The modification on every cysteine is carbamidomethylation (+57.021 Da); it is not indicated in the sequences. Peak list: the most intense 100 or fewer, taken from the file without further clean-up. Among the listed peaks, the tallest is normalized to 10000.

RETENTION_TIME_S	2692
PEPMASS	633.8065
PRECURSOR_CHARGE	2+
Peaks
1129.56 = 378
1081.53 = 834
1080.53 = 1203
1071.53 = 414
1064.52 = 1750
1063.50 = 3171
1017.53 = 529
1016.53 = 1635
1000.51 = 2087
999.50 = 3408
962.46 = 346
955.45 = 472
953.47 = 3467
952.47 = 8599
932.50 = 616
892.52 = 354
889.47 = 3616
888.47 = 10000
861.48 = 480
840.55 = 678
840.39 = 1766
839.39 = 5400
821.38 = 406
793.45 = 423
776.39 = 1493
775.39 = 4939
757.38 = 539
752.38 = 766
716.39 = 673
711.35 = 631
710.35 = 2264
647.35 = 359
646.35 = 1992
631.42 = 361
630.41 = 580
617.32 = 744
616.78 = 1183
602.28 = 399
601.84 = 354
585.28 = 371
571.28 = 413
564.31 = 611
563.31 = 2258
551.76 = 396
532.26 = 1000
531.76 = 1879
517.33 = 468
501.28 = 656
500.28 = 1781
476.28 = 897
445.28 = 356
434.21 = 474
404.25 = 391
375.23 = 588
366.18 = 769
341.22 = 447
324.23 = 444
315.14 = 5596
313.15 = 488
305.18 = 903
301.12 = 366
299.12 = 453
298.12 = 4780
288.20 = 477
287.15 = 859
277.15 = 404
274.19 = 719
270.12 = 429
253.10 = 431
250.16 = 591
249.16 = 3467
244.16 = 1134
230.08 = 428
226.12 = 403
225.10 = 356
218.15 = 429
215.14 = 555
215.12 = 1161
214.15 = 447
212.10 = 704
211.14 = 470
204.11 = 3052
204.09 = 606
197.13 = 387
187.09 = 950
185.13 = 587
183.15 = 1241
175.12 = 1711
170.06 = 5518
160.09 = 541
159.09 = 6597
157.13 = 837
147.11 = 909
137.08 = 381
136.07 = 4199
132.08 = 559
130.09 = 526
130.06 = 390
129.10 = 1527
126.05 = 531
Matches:
1. WQIEM(ox)STSLR, very high
Mods: oxidation on M5 | Error: -7.1 ppm | Matched intensity: 57% | Bonds covered: 9 of 9 | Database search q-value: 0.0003 | Precursor neutral mass: 1265.598 Da | Order not shown by the fragments: none
Ion assignments: y8-CH4SO (888.47); y8 (952.47); imm W (159.09); b2 (315.14); y7 (839.39); y7-CH4SO (775.39); b2-NH3 (298.12); y8-CH4SO M+1 (889.47); y8 M+1 (953.47); y9-NH3 (1063.50); y6 (710.35); y5 (563.31); y6-CH4SO (646.35); y9-H2O 2+ (531.76); y7 M+1 (840.39); y1 (175.12); y9-CH4SO (1016.53); y7-CH4SO M+1 (776.39); y9 (1080.53); y9-H2O 2+ M+1 (532.26); y4 (476.28); a2 (287.15); y9 M+1 (1081.53); y6 M+1 (711.35); y5 M+1 (564.31); y3 (375.23); imm W M+1 (160.09); y9-CH4SO M+1 (1017.53); y2 (288.20); b2-NH3 M+1 (299.12); y7-H2O (821.38); y6-CH4SO M+1 (647.35)

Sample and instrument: Digestion enzyme: trypsin. The fragmentation method was HCD, and the measurements were made on Orbitrap Fusion Lumos.